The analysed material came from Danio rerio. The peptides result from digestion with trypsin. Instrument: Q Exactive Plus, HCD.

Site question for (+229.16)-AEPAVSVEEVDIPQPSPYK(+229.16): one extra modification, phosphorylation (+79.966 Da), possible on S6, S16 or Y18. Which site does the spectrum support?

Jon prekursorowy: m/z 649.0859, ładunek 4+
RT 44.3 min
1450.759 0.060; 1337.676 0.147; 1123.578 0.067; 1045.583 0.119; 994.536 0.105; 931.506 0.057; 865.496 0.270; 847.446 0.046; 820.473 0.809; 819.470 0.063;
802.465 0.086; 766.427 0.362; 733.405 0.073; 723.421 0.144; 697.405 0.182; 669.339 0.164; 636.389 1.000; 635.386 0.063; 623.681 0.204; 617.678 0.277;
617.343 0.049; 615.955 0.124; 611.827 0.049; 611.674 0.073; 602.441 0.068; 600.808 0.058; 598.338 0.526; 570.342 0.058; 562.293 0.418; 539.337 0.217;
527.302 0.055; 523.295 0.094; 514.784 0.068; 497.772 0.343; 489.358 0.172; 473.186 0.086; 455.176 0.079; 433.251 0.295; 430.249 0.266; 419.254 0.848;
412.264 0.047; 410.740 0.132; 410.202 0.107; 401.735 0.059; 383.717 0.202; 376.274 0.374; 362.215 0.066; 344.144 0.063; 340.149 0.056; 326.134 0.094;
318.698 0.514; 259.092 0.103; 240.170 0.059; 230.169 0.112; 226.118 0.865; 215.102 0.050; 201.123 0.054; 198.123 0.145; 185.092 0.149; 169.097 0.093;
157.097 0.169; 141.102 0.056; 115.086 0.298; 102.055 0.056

The site is S6, and the peptide is written (+229.16)-AEPAVS(+79.97)VEEVDIPQPSPYK(+229.16). The ion evidence from y5++ at 410.740, y4 at 723.421 and y5 at 820.473 matches a modified S6 and not a modification on S16. Evidence: y3++ at 318.698, y3 at 636.389 and y5 at 820.473. Fits S6. Does not fit Y18.

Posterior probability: 0.99
Peak identities:
102.055 → E immonium
141.102 → int. PA-CO
157.097 → int. PS-CO
169.097 → int. PA
185.092 → int. PS
198.123 → int. PQ-CO
215.102 → int. VD
226.118 → int. PQ
230.169 → intact tag
259.092 → int. EE
318.698 → y3++
326.134 → int. EVD-H2O
344.144 → int. EVD
362.215 → y4++
376.274 → y1
401.735 → y5-H2O++
410.202 → int. PQPS
410.740 → y5++
430.249 → b2
473.186 → int. EEVD
514.784 → y7-NH3++
523.295 → y7++
527.302 → b3
539.337 → y2
570.342 → a4
598.338 → b4
636.389 → y3
697.405 → b5
723.421 → y4
766.427 → b6-H3PO4
802.465 → y5-H2O
820.473 → y5
865.496 → b7-H3PO4
931.506 → y6-NH3
994.536 → b8-H3PO4
1045.583 → y7
1123.578 → b9-H3PO4
1337.676 → b11-H3PO4
1450.759 → b12-H3PO4